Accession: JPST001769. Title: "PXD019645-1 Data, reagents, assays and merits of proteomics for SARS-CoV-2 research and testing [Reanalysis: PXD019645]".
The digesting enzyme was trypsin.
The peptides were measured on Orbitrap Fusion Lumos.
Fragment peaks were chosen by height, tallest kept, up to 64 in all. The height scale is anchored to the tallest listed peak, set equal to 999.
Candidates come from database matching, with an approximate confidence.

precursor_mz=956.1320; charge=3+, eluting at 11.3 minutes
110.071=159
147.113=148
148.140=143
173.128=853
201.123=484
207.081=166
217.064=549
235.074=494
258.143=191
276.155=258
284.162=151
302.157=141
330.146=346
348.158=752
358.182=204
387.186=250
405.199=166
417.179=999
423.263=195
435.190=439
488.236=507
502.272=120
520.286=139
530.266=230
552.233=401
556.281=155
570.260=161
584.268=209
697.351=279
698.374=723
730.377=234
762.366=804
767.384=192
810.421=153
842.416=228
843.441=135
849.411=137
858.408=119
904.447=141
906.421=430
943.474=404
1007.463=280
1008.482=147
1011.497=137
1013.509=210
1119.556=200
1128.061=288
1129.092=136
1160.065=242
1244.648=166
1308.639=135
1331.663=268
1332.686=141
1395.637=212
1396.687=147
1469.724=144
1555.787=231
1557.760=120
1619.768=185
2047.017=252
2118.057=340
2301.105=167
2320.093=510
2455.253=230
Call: SLM[+15.9949]SISNAGSGLLSHSSTLTGSPIM[+15.9949]EEK
Certainty: 0.99
Mods: oxidation on M3 and oxidation on M25
Formula: C118H200N32O46S2
Theoretical neutral mass: 2865.3736 Da
Bond coverage: 16 of 27
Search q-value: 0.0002
Measured neutral mass: 2865.374 Da
Order not shown by the fragments: S1-L2, S6-N7, G9-L13, S14-S16, S17-L19, P23-I24
Marked peaks: {"imm. H": 110.07, "y1": 147.11, "a2": 173.13, "b2": 201.12, "int M[+15.9949]S-CO": 207.08, "int M[+15.9949]S-H2O": 217.06, "int M[+15.9949]S": 235.07, "y2-H2O": 258.14, "y2": 276.16, "b3-CH4SO": 284.16, "b3-H2O": 330.15, "b3": 348.16, "int PIM[+15.9949]": 358.18, "y3-H2O": 387.19, "y3": 405.20, "b4-H2O": 417.18, "b4": 435.19, "y4-CH4SO": 488.24, "b5-H2O": 530.27, "y4": 552.23, "y6-CH4SO": 698.37, "y6": 762.37, "y7": 849.41, "y16-NH3^2": 858.41, "y8": 906.42, "y18-NH3^2": 943.47, "y9": 1007.46, "y23-CH4SO^2": 1128.06, "y23^2": 1160.07, "y12": 1308.64, "y13-CH4SO": 1331.66, "y15": 1619.77, "y20": 2047.02, "y21": 2118.06, "y23-H2O": 2301.11}